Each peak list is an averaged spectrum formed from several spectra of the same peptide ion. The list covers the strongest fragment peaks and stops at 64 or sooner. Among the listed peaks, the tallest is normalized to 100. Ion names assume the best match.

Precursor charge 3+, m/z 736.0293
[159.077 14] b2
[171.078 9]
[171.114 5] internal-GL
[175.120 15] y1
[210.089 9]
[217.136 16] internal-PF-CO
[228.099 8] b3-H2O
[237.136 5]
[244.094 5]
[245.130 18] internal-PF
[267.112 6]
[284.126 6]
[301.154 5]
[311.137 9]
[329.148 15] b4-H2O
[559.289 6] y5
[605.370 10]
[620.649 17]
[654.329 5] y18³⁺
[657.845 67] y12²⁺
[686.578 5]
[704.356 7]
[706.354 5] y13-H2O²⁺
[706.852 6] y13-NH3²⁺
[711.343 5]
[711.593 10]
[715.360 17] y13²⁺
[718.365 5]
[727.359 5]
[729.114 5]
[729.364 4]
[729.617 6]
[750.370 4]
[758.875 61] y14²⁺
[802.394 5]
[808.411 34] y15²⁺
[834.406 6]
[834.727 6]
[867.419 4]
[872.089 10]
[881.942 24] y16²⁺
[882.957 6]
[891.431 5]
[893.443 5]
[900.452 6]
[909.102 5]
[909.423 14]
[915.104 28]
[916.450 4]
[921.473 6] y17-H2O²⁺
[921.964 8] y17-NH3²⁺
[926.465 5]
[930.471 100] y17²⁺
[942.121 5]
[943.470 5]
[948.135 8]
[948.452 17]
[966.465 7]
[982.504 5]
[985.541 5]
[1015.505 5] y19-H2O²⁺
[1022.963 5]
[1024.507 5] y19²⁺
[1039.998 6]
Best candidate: GTSTPFVSN[+0.9840]GLNSDRIPGTER
Reliability: 0.98
Theoretical neutral mass: 2205.0662 Da
Residues the ladder does not order: G1-T2, G10-I16, P17-E20

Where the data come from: Species of origin: Escherichia coli. Fragmentation method: HCD.